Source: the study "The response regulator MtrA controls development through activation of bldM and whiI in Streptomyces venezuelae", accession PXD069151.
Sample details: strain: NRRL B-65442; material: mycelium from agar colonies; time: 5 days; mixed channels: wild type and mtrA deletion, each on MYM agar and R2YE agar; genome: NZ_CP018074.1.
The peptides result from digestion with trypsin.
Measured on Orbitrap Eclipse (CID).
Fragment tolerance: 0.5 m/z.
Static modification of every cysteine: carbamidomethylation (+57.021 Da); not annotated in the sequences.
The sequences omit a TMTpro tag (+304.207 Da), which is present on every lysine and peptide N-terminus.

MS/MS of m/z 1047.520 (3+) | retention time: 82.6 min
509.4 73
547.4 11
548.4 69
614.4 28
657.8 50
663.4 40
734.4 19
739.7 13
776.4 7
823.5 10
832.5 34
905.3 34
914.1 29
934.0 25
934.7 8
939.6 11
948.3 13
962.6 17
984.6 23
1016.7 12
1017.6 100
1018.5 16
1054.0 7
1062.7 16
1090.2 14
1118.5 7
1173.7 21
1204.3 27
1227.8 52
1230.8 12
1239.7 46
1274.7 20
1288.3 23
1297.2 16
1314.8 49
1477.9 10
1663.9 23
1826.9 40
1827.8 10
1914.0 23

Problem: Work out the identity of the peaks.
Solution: 548.4: y2, 663.4: y3, 734.4: y4, 1017.6: y6, 509.4: y6++, 1227.8: y8, 614.4: y8++, 1314.8: y9, 657.8: y9++, 1477.9: y10, 739.7: y10++, 934.0: y15++, 984.6: y16++, 1090.2: y18++, 1118.5: y19++, 776.4: b5, 962.6: b7, 1173.7: b9, 1274.7: b10, 1663.9: b15, 832.5: b15++, 1826.9: b16, 914.1: b16++, 1914.0: b17, 1062.7: b19++, 1204.3: b21++, 1239.7: b22++, 1297.2: b23++, 823.5: b15-H2O++, 1230.8: b22-H2O++, 1288.3: b23-H2O++, 1018.5: y6 isotope, 1827.8: b16 isotope

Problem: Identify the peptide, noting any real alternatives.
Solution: ALDGDEGPNTGGM[Oxidation]GAYSPLPWADPK (confident, 99%)

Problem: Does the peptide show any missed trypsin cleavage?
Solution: No missed cleavages.

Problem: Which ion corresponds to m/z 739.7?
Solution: The m/z 739.7 peak is y10++, meaning the last 10 residues (YSPLPWADPK), charge 2+.